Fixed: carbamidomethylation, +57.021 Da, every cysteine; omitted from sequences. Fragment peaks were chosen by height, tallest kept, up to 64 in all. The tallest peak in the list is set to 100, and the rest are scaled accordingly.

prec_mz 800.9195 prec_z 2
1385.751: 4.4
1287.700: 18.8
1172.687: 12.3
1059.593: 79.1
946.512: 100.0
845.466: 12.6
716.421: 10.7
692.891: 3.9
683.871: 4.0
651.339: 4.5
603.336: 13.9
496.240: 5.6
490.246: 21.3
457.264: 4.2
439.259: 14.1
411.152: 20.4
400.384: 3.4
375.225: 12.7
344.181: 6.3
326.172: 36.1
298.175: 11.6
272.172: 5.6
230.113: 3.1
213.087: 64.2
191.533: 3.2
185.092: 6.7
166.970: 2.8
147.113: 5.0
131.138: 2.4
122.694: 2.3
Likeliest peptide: ESPDIITELLDVEK (secure)
PTMs: none | Precursor mass error: +0.1 ppm | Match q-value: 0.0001 | Source protein: tRNA pseudouridine(38/39) synthase (LOC113502512, A0A7E5WID7) | Position in protein: 295-308 | Taxon: Trichoplusia ni | Order not fixed by the main ion series: E1-S2, V12-E13
Peak identities: [(147.113, "y1"), (375.225, "y3"), (490.246, "y4"), (603.336, "y5"), (716.421, "y6"), (845.466, "y7"), (946.512, "y8"), (1059.593, "y9"), (1172.687, "y10"), (1287.700, "y11"), (692.891, "y12++"), (683.871, "y12-H2O++"), (411.152, "b4-H2O"), (185.092, "internal-SP"), (213.087, "internal-PD"), (326.172, "internal-PDI"), (344.181, "internal-ITE"), (439.259, "internal-PDII"), (457.264, "internal-IITE")]

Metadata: Species listed for the study: Spodoptera frugiperda and Trichoplusia ni. Conditions of this sample: strain: High Five; material: cells; extract: tryptic peptides, high pH reversed-phase prefractionated; method: MaxQuant Andromeda peak list, HCD FTMS. Proteolysis was carried out with trypsin. Peaks come from MaxQuant's processed lists, in which most multiply charged fragments are given as 1+.